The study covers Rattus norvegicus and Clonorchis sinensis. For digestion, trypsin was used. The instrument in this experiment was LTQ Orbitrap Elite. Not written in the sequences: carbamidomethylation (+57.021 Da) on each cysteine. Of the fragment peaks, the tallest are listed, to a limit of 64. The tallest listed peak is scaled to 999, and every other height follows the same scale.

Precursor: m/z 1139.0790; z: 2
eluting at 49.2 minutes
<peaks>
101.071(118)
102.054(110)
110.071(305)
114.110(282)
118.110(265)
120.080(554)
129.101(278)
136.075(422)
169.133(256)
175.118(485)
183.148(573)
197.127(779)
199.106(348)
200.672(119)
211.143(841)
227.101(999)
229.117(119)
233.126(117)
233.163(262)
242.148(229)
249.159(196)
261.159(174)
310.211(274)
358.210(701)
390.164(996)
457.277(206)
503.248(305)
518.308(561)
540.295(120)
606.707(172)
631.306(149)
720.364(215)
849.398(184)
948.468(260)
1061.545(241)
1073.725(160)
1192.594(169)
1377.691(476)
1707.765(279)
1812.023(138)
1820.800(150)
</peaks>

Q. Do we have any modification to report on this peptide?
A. No, none.

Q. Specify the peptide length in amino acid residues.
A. Length: 20 residues.

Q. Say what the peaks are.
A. 175.118 y1, 518.308 y4, 720.364 y6, 849.398 y7, 948.468 y8, 1061.545 y9, 1192.594 y10, 1377.691 y12, 197.127 b2, 310.211 b3, 457.277 b4, 169.133 a2, 358.210 int(PLF), 101.071 imm(Q), 102.054 imm(E), 120.080 imm(F)

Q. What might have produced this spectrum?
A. VPLFLTNDGQMIVESDVIMR [confident]

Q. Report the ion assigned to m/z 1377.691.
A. The ion y12 gives the peak at m/z 1377.691; it corresponds to the last 12 residues (GQMIVESDVIMR), charge 1+.

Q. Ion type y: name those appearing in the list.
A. y1, y4, y6, y7, y8, y9, y10 and y12.

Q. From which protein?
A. Glutathione S-transferase omega-1 (CLF_105893, H2KTR3, Clonorchis sinensis), residues 105 to 124 (shared; other genes: 1).